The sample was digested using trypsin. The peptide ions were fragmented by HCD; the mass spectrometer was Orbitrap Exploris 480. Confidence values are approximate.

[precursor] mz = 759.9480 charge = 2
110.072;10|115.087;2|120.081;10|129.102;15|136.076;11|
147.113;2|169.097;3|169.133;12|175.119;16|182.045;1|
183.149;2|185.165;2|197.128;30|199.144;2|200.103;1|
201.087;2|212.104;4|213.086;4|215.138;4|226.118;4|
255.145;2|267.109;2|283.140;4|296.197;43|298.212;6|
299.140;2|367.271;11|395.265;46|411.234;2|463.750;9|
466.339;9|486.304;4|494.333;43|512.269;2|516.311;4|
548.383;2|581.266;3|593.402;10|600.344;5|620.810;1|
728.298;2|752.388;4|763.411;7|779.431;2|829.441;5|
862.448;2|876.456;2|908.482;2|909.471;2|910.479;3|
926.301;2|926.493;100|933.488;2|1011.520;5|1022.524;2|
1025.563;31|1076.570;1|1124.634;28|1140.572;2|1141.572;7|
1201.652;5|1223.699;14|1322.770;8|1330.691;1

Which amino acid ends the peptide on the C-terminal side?
Arginine (R)

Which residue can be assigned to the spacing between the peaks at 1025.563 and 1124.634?
The gap is 99.071, which matches valine (V), residue mass 99.068.

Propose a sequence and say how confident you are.
VPVVVVPPSELLDR (prob. 99%)

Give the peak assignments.
y1 175.119; y4 516.311; y7 829.441; y8 926.493; y8++ 463.750; y9 1025.563; y10 1124.634; y11 1223.699; y12 1322.770; b2 197.128; b3 296.197; b4 395.265; b5 494.333; b6 593.402; y8-H2O 908.482; y8-NH3 909.471; a2 169.133; a4 367.271; a5 466.339; internal-VV 199.144; internal-VVV 298.212